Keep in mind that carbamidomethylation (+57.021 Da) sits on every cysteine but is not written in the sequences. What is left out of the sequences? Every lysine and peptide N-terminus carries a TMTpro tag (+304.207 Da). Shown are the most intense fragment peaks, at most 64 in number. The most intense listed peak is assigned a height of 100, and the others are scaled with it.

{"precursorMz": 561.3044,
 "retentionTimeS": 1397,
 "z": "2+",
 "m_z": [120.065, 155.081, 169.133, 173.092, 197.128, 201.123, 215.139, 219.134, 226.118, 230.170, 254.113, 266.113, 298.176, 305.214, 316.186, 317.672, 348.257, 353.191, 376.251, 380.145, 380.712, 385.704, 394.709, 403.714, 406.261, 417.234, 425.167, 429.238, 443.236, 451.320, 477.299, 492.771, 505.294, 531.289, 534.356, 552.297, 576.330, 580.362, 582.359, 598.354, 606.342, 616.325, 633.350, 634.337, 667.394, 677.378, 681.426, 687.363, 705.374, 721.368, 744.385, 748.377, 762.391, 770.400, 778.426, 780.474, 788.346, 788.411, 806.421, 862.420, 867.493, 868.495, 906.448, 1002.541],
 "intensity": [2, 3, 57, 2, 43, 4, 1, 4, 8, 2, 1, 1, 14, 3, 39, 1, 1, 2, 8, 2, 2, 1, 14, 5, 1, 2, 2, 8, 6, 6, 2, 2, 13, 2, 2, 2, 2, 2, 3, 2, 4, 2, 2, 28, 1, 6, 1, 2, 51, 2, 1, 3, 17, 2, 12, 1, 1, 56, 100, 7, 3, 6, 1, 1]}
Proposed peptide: AEEATPVT (confidence 0.99)
Modifications: only the fixed ones
Molecular formula: C42[13C]7H81N9[15N]2O18
Theoretical neutral mass: 1120.5937 Da
Error: +0.5 ppm
Backbone bonds with an ion: 7 of 7
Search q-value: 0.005
Measured neutral mass: 1120.594 Da
Assigned peaks: y1 (120.065) | y2 (219.134) | y3 (316.186) | y4 (417.234) | b1 (376.251) | b2 (505.294) | b3 (634.337) | b4 (705.374) | b5 (806.421) | b7 (1002.541) | y2-H2O (201.123) | y3-H2O (298.176) | b3-H2O (616.325) | b4-H2O (687.363) | b5-H2O (788.411) | a1 (348.257) | a2 (477.299) | a3 (606.342) | a4 (677.378) | a5 (778.426) | p-H2O²⁺ (552.297) | int(AT-H2O) (155.081) | int(PV-CO) (169.133) | int(AT) (173.092) | int(PV) (197.128) | whole tag (305.214)

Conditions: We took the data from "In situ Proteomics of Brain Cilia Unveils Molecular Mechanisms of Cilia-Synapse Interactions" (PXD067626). Origin (species): Mus musculus. Sample details: extract: streptavidin-enriched biotinylated proteins; fraction: fraction 1. Digestion was done with trypsin. The fragments were produced by HCD.